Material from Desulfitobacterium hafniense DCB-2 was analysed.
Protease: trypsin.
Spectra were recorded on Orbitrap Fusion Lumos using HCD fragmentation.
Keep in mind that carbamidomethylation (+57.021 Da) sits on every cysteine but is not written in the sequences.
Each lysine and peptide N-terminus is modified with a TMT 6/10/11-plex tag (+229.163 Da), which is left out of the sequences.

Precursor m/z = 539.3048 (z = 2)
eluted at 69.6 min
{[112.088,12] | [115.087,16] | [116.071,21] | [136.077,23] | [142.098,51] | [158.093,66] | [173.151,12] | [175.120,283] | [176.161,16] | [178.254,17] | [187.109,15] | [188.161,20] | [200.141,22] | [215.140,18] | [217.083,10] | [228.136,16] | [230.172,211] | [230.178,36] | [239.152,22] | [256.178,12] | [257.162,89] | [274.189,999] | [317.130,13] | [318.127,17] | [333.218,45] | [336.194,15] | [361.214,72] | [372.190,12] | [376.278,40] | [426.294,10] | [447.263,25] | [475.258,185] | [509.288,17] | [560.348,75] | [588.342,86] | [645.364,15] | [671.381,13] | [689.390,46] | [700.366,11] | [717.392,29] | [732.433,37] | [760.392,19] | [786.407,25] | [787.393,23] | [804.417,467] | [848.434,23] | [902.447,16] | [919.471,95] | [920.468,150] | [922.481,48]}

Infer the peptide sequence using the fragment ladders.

The 2+ precursor ion, m/z 539.3048, has neutral mass 1076.595 Da.

The y ladder begins at 19.018 (water plus a proton) and is read from the C-terminus:
y1 175.120: +156.102 = R
y2 274.189: +99.069 = V
y(n) 717.392: +443.203 = residues not identified by this step
Going from the last y ion to the whole peptide (MH+): 360.21 = M with the terminal +229.16

b fragments, read from the N-terminus, starting with one proton (1.007):
b1 361.214: +360.207 = M with the terminal +229.16
b2 475.258: +114.044 = N
b3 588.342: +113.084 = L/I
b4 689.390: +101.048 = T
b5 804.417: +115.027 = D
What is left from the last b ion to MH+ less water: 255.17 = a mass that would fit R + V

The sequence assigned to this spectrum is MNITDVR, and its computed mass is 1076.585 Da. Caveat: nothing in these steps tells L from I.

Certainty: 99%
Peak annotations: y2 at 274.189, b5 at 804.417, y1 at 175.120, tag ion at 230.172, b2 at 475.258, y2-NH3 at 257.162, b3 at 588.342, a3 at 560.348, b1 at 361.214, y1-NH3 at 158.093, b4 at 689.390, a1 at 333.218, y6 at 717.392, a2 at 447.263, b5-H2O at 786.407, b5-NH3 at 787.393, int(NI-CO) at 200.141, int(IT) at 215.140, int(NI) at 228.136, b4-H2O at 671.381, y2-H2O at 256.178, y3-NH3 at 372.190, imm R-NH3 at 112.088, y6-NH3 at 700.366, int(TD) at 217.083